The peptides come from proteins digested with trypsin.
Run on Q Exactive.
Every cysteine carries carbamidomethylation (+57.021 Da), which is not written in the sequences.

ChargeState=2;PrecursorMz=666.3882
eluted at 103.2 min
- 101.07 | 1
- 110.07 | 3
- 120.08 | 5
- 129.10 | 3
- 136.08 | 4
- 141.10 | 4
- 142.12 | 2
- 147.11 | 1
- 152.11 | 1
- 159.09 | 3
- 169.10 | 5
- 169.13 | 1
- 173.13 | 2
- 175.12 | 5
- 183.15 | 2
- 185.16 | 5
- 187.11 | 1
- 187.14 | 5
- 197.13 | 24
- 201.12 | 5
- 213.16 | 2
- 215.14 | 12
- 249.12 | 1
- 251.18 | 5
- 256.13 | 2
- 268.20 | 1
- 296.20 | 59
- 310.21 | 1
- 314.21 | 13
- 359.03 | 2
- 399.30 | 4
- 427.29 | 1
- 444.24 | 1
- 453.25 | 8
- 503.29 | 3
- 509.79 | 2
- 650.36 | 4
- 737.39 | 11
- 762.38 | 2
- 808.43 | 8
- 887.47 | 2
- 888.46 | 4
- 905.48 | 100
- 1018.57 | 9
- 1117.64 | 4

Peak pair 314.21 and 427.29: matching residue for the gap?
Here the gap is 113.08, a match for leucine or isoleucine (L/I) with its residue mass of 113.08.

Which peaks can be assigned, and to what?
175.12,y1 +R
503.29,y4 +SQL
650.36,y5 +F
737.39,y6 +S
808.43,y7 +A
905.48,y8 +P
453.25,y8++
1018.57,y9 +L
509.79,y9++
1117.64,y10 +V
215.14,b2 +LT
314.21,b3 +V
427.29,b4 +L
887.47,y8-H2O
888.46,y8-NH3
444.24,y8-H2O++
197.13,b2-H2O
296.20,b3-H2O
187.14,a2
399.30,a4
141.10,internal-PA-CO
169.10,internal-PA
173.13,internal-TV-CO
185.16,internal-VL-CO
201.12,internal-TV
213.16,internal-VL
256.13,internal-PAS
310.21,internal-VLP
101.07,imm. Q
120.08,imm. F

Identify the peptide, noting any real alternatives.
LTVLPASFSQLR
Confidence in the match: 0.99

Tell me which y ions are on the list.
y1, y4, y5, y6, y7, y8, y9 and y10.